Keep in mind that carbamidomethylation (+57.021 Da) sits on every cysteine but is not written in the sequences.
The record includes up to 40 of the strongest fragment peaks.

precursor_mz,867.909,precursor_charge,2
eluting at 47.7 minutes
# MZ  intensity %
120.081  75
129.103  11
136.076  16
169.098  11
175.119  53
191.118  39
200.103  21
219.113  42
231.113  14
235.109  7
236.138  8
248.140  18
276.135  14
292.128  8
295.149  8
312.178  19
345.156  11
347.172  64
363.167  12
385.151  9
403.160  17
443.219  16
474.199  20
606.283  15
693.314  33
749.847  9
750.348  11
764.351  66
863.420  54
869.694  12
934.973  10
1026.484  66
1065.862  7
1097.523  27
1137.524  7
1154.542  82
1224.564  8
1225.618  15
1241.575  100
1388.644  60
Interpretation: FAQFSGAYVASYMHR [very high]
Modifications: none
Formula: C80H111N21O21S
Bonds covered: 13 of 14
Peak labels: 1241.575 (y11); 1154.542 (y10); 120.081 (imm. F); 1026.484 (y8); 764.351 (y6); 347.172 (b3); 1388.644 (y12); 863.420 (y7); 175.119 (y1); 219.113 (b2); 191.118 (a2); 693.314 (y5); 1097.523 (y9); 200.103 (AQ internal); 312.178 (y2); 248.140 (QF-CO internal); 136.076 (imm. Y); 443.219 (y3); 606.283 (y4); 276.135 (QF internal); 363.167 (QFS internal); 345.156 (QFS-H2O internal); 750.348 (y13-NH3^2+); 749.847 (y13-H2O^2+); 292.128 (FSG internal); 295.149 (y2-NH3); 1137.524 (y10-NH3); 235.109 (FS internal)

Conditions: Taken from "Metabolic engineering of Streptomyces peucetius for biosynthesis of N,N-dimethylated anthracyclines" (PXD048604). Taxonomy: Streptomyces peucetius subsp. caesius. For digestion, trypsin was used. Instrument: Q Exactive HF; fragmentation: HCD.